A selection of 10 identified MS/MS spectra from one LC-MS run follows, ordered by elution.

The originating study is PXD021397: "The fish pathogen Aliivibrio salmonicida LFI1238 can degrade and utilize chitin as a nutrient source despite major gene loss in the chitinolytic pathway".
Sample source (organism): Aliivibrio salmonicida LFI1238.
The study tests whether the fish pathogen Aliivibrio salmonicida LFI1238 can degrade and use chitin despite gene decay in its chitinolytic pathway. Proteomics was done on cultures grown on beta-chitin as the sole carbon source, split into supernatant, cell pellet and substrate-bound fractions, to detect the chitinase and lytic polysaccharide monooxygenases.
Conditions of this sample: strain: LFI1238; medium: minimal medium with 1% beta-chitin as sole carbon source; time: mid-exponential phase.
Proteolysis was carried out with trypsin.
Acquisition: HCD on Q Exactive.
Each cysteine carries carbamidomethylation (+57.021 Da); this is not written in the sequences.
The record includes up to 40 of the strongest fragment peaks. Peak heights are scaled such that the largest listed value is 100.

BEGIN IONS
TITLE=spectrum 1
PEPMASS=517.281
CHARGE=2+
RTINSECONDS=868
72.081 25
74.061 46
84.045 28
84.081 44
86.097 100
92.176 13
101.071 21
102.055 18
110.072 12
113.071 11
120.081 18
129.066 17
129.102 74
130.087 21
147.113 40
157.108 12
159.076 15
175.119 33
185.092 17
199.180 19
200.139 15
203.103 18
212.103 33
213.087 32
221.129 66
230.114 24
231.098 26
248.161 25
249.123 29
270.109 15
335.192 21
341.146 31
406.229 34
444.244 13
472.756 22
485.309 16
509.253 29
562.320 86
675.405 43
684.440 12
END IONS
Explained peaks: 147.113 -> y1; 248.161 -> y2; 335.192 -> y3; 406.229 -> y4; 562.320 -> y6; 675.405 -> y7; 129.066 -> b2; 230.114 -> b3; 129.102 -> y1-H2O; 130.087 -> y1-NH3; 444.244 -> y9-H2O^2; 472.756 -> y10-H2O^2; 212.103 -> b3-H2O; 341.146 -> b4-H2O; 101.071 -> a2; 159.076 -> int GT; 203.103 -> int TE-CO; 213.087 -> int TE-H2O; 231.098 -> int TE; 72.081 -> imm(V); 74.061 -> imm(T); 84.045 -> imm(E-H2O); 84.081 -> imm(K-NH3); 86.097 -> imm(L/I); 102.055 -> imm(E)
Candidates:
1. AGTEIGVASTK (99%)
Chemical formula: C43H76N12O17; Protein match: Glutamine--fructose-6-phosphate aminotransferase [isomerizing] (glmS, B6EN88); Residues the ladder does not order: A1-G2, G6-V7

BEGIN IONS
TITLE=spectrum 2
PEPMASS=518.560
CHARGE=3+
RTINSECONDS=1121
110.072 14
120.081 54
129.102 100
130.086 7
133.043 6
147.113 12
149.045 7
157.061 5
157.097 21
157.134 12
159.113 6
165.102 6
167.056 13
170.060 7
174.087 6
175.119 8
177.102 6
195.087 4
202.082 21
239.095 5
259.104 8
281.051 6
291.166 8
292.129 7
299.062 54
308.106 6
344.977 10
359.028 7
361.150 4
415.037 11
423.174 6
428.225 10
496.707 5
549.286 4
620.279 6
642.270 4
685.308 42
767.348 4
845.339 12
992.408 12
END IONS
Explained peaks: 147.113 -> y1; 291.166 -> y3; 428.225 -> y4; 685.308 -> y6; 845.339 -> y7; 423.174 -> y7^2; 992.408 -> y8; 496.707 -> y8^2; 642.270 -> y11^2; 157.097 -> b2; 130.086 -> y1-NH3; 129.102 -> a2; 174.087 -> int NS-CO; 195.087 -> int HG; 202.082 -> int NS; 259.104 -> int NSG; 292.129 -> int SGF; 308.106 -> int FC; 110.072 -> imm(H); 120.081 -> imm(F); 133.043 -> imm(C(cam))
Candidates:
1. GVNSGFFCPCHGSK (99%)
Chemical formula: C66H96N20O20S2; Protein match: Ubiquinol-cytochrome c reductase iron-sulfur subunit (VSAL_I2662, B6ELJ3); Residues the ladder does not order: G1-V2, S4-F6, P9-C10, G12-S13

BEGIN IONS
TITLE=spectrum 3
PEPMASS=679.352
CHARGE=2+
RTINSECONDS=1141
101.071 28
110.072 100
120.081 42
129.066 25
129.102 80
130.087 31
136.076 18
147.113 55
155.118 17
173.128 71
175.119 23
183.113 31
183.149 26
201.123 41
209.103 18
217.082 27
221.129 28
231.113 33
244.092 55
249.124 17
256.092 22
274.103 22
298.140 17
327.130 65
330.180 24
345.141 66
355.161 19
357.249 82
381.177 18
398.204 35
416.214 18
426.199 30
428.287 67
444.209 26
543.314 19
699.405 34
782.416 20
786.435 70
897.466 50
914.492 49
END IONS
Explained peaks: 147.113 -> y1; 357.249 -> y3; 428.287 -> y4; 543.314 -> y5; 699.405 -> y7; 786.435 -> y8; 914.492 -> y9; 129.066 -> b2; 244.092 -> b3; 345.141 -> b4; 444.209 -> b5; 129.102 -> y1-H2O; 130.087 -> y1-NH3; 897.466 -> y9-NH3; 327.130 -> b4-H2O; 426.199 -> b5-H2O; 101.071 -> a2; 416.214 -> a5; 173.128 -> int TV-CO; 183.113 -> int TV-H2O; 201.123 -> int TV; 217.082 -> int DT; 256.092 -> int GDT-H2O; 274.103 -> int GDT
Candidates:
1. AGDTVQSGVDAPIK (99%)
Chemical formula: C57H96N16O22; Protein match: Large ribosomal subunit protein uL2 (rplB, B6EPS8); Residues the ladder does not order: A1-G2, G8-V9, P12-I13

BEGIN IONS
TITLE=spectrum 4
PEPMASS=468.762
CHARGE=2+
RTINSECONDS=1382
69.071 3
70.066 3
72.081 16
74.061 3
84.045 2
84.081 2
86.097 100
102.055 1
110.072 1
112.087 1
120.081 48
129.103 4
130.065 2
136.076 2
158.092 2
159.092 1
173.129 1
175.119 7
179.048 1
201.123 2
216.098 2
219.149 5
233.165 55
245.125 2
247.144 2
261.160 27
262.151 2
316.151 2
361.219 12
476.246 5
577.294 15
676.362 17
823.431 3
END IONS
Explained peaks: 175.119 -> y1; 262.151 -> y2; 361.219 -> y3; 476.246 -> y4; 577.294 -> y5; 676.362 -> y6; 823.431 -> y7; 261.160 -> b2; 158.092 -> y1-NH3; 245.125 -> y2-NH3; 233.165 -> a2; 173.129 -> int VT-CO; 201.123 -> int VT; 219.149 -> int FV-CO; 247.144 -> int FV; 316.151 -> int VTD; 72.081 -> imm(V); 74.061 -> imm(T); 86.097 -> imm(L/I); 112.087 -> imm(R-NH3); 120.081 -> imm(F)
Candidates:
1. IFVTDVSR (99%)
Chemical formula: C42H69N11O13; Protein match: Nitrogen regulatory protein P-II (glnB, B6EJW1); Residues the ladder does not order: none

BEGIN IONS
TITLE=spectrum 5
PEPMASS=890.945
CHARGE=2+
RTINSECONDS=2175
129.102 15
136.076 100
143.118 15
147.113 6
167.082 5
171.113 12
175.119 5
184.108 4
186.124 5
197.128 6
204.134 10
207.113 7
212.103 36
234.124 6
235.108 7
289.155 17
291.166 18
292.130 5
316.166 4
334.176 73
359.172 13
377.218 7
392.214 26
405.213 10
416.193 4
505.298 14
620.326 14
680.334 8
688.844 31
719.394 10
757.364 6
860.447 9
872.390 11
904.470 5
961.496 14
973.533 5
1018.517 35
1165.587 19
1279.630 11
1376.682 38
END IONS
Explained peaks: 147.113 -> y1; 204.134 -> y2; 291.166 -> y3; 392.214 -> y4; 505.298 -> y5; 620.326 -> y6; 719.394 -> y7; 904.470 -> y9; 961.496 -> y10; 1018.517 -> y11; 1165.587 -> y12; 1279.630 -> y13; 1376.682 -> y14; 688.844 -> y14^2; 171.113 -> b2; 334.176 -> b3; 405.213 -> b4; 129.102 -> y1-H2O; 186.124 -> y2-H2O; 680.334 -> y14-NH3^2; 316.166 -> b3-H2O; 143.118 -> a2; 377.218 -> a4; 184.108 -> int PN-CO; 207.113 -> int YA-CO; 212.103 -> int PN; 235.108 -> int YA; 359.172 -> int PNF; 416.193 -> int PNFG; 136.076 -> imm(Y)
Candidates:
1. GIYAPNFGGGQVDITSGK (99%)
Chemical formula: C79H121N21O26; Protein match: Protein TldD (tldD, B6EM94); Residues the ladder does not order: G1-I2, G10-Q11

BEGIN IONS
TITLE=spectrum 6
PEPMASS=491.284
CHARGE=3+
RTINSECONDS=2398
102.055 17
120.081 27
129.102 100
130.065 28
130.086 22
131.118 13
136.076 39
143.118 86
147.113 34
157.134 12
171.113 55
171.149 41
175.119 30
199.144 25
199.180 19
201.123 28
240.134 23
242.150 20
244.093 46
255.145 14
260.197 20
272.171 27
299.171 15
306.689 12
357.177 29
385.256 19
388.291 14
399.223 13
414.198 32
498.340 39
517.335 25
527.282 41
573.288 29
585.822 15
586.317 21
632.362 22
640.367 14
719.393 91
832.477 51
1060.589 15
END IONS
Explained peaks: 147.113 -> y1; 260.197 -> y2; 388.291 -> y3; 517.335 -> y4; 632.362 -> y5; 719.393 -> y6; 832.477 -> y7; 1060.589 -> y9; 171.113 -> b2; 527.282 -> b5; 640.367 -> b6; 129.102 -> y1-H2O; 130.086 -> y1-NH3; 585.822 -> y10-H2O^2; 586.317 -> y10-NH3^2; 143.118 -> a2; 201.123 -> int LS; 242.150 -> int LQ; 244.093 -> int QD; 299.171 -> int GLQ; 357.177 -> int LQD; 414.198 -> int GLQD; 102.055 -> imm(E)
Candidates:
1. LGLQDILSDEKIK (99%)
Chemical formula: C65H114N16O22; Protein match: Pyruvate dehydrogenase E1 component (aceE, B6ELF6); Residues the ladder does not order: L1-G2, L3-Q4

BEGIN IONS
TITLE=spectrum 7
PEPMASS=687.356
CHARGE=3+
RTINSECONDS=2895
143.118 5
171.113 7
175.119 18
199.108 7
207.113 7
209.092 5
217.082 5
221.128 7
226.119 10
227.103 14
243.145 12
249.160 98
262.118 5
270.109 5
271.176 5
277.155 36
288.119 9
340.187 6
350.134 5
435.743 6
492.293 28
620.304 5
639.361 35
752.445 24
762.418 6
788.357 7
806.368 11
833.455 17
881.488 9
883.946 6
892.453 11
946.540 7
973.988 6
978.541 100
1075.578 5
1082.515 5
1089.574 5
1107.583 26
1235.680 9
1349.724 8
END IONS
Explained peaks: 175.119 -> y1; 492.293 -> y4; 639.361 -> y5; 752.445 -> y6; 881.488 -> y7; 978.541 -> y8; 1107.583 -> y9; 1235.680 -> y10; 1349.724 -> y11; 892.453 -> y15^2; 973.988 -> y16^2; 277.155 -> b2; 1082.515 -> b9; 271.176 -> y2-NH3; 1089.574 -> y9-H2O; 883.946 -> y15-NH3^2; 249.160 -> a2; 199.108 -> int EP-CO; 209.092 -> int EP-H2O; 217.082 -> int DT; 227.103 -> int EP; 243.145 -> int NK; 262.118 -> int FN; 270.109 -> int ADT-H2O; 288.119 -> int ADT; 340.187 -> int PEL; 350.134 -> int YAD
Candidates:
1. LYADTFNKEPELFGFIR (99%)
Chemical formula: C98H142N22O27; Protein match: Protein HflC (hflC, B6EMQ4); Residues the ladder does not order: A3-F6, G14-I16

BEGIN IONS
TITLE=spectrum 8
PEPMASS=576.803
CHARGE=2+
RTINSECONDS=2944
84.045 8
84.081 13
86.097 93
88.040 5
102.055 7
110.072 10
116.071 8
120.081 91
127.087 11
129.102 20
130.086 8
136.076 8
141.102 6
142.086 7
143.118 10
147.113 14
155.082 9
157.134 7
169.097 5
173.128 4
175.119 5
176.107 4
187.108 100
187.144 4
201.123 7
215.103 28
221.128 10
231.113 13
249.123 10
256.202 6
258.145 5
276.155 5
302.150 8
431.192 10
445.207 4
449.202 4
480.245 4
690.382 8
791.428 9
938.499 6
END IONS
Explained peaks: 147.113 -> y1; 276.155 -> y2; 480.245 -> y4; 690.382 -> y6; 791.428 -> y7; 938.499 -> y8; 215.103 -> b2; 129.102 -> y1-H2O; 130.086 -> y1-NH3; 258.145 -> y2-H2O; 445.207 -> b4-H2O; 88.040 -> a1; 187.108 -> a2; 127.087 -> int PG-CO; 155.082 -> int PG; 221.128 -> int FT-CO; 231.113 -> int FT-H2O; 249.123 -> int FT; 302.150 -> int PGF; 431.192 -> int PGFE; 84.045 -> imm(E-H2O); 84.081 -> imm(K-NH3); 86.097 -> imm(L/I); 102.055 -> imm(E); 120.081 -> imm(F)
Candidates:
1. DVFTLPGFEK (99%)
Chemical formula: C55H81N11O16; Protein match: Ribosomal RNA small subunit methyltransferase B (rsmB, B6EP19); Residues the ladder does not order: D1-V2, L5-P6, G7-F8

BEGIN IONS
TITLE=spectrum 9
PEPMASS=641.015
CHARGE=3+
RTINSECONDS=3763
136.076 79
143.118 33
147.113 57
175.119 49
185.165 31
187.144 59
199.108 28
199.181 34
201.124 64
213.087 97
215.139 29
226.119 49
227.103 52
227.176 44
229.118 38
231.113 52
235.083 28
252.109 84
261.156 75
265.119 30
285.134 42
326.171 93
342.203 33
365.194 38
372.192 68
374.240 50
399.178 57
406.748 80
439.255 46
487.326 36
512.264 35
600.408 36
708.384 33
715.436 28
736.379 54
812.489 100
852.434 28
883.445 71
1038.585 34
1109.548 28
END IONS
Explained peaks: 147.113 -> y1; 261.156 -> y2; 374.240 -> y3; 487.326 -> y4; 600.408 -> y5; 715.436 -> y6; 812.489 -> y7; 406.748 -> y7^2; 1038.585 -> y9; 372.192 -> b3; 736.379 -> b6; 883.445 -> b7; 1109.548 -> b9; 231.113 -> a2; 708.384 -> a6; 326.171 -> int PDI; 342.203 -> int DIL; 365.194 -> int LNH; 399.178 -> int NHF; 439.255 -> int PDIL; 512.264 -> int LNHF
Candidates:
1. [Gln->pyro-Glu]-QFLLNHFPEPDILLNK (99%)
Chemical formula: C92H137N21O24; Protein match: Phosphoribosylaminoimidazole-succinocarboxamide synthase (purC, B6EMJ7); Residues the ladder does not order: Q1-L3, L4-H6, P8-E9

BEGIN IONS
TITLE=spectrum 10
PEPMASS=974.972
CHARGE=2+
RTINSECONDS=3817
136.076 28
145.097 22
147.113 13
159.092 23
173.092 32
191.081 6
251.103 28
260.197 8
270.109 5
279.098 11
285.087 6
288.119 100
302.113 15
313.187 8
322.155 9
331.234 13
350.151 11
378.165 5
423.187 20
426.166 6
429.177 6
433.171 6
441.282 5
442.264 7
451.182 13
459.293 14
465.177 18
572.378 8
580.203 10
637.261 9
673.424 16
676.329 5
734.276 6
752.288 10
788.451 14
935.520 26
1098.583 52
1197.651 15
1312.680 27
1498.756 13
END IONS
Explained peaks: 147.113 -> y1; 260.197 -> y2; 331.234 -> y3; 459.293 -> y4; 572.378 -> y5; 673.424 -> y6; 788.451 -> y7; 935.520 -> y8; 1098.583 -> y9; 1197.651 -> y10; 1312.680 -> y11; 1498.756 -> y12; 173.092 -> b2; 288.119 -> b3; 451.182 -> b4; 637.261 -> b5; 752.288 -> b6; 441.282 -> y4-H2O; 442.264 -> y4-NH3; 270.109 -> b3-H2O; 433.171 -> b4-H2O; 734.276 -> b6-H2O; 145.097 -> a2; 423.187 -> a4; 251.103 -> int DY-CO; 279.098 -> int DY; 302.113 -> int WD; 313.187 -> int LQA; 322.155 -> int YW-CO; 350.151 -> int YW; 378.165 -> int DVY; 426.166 -> int YFD; 465.177 -> int DYW; 580.203 -> int DYWD; 136.076 -> imm(Y); 159.092 -> imm(W)
Candidates:
1. TADYWDVYFDTLQAIK (99%)
Chemical formula: C92H129N19O28; Protein match: Small-conductance mechanosensitive channel (mscS, B6EKX8); Residues the ladder does not order: T1-A2